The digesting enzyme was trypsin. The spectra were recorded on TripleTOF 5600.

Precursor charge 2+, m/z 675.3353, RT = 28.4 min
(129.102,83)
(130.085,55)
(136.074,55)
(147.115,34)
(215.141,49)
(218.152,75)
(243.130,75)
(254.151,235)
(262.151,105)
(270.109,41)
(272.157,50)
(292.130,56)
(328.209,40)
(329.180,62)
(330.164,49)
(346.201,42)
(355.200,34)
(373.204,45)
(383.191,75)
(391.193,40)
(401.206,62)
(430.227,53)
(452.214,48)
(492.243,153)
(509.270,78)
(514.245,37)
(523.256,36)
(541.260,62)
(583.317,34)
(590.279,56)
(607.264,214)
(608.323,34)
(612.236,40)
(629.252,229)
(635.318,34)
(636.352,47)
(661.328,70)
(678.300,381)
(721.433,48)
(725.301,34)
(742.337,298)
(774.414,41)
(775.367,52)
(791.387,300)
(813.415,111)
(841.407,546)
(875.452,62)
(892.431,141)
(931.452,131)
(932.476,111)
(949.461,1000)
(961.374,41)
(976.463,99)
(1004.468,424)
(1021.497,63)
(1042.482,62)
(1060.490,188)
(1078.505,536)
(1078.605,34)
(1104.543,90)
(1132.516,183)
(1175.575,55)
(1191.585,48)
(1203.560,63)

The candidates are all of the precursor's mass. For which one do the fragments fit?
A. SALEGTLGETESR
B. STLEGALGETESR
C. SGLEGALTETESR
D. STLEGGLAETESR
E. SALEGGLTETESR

Answer: A
The b and y ion matches total 11 for A, 5 for B, 3 for C, 3 for D and 9 for E.

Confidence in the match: 99%
Identified fragments: b3-H2O+ = 254.151 | y2+ = 262.151 | b3+ = 272.157 | internal-GTLG = 329.180 | b4-H2O+ = 383.191 | y3+ = 391.193 | b4+ = 401.206 | y4+ = 492.243 | b6-H2O+ = 541.260 | y6+ = 678.300 | y7+ = 791.387 | y8+ = 892.431 | y9-H2O+ = 931.452 | y9+ = 949.461 | y10-H2O+ = 1060.490 | y10+ = 1078.505 | y11+ = 1191.585